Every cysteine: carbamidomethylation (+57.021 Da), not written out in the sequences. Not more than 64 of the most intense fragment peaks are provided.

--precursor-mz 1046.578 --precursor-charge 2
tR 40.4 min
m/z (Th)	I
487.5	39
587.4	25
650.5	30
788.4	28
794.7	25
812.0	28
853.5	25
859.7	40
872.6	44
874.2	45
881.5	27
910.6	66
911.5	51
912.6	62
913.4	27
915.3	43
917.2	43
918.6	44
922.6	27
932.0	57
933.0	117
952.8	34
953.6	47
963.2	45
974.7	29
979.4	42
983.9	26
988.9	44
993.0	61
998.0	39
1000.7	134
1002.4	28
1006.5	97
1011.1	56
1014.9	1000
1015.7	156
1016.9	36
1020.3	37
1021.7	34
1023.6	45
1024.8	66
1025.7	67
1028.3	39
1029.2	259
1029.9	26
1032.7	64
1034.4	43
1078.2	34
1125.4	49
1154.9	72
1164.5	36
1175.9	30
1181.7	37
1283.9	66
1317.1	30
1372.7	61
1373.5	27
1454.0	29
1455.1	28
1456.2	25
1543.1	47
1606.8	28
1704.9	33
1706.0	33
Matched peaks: 487.5 = y5, 859.7 = y16++, 910.6 = a8, 912.6 = y9, 1034.4 = b9-H2O, 1154.9 = y11, 1283.9 = y12, 1454.0 = y14, 1455.1 = y14 iso1, 1704.9 = b15, 1706.0 = b15 iso1
Suggested sequence: M[Oxidation]LNYTGLENKNVLVVGLAK
Probability: 0.90
Modified residues: oxidation on M1; Elemental formula: C93H158N24O28S; Intensity explained: 12%; Backbone bonds with an ion: 7 of 18; Neutral mass: 2091.141 Da

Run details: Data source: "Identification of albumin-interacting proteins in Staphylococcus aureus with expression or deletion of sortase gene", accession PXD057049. This one is from Staphylococcus aureus. Sample details: genotype: srtA deletion; treatment: albumin bait; extract: albumin pull-down. Digestion of the proteins employed trypsin. MS2 spectra: CID, acquired on LTQ Orbitrap Elite. Fragment masses are of low resolution, good to about 0.5 m/z.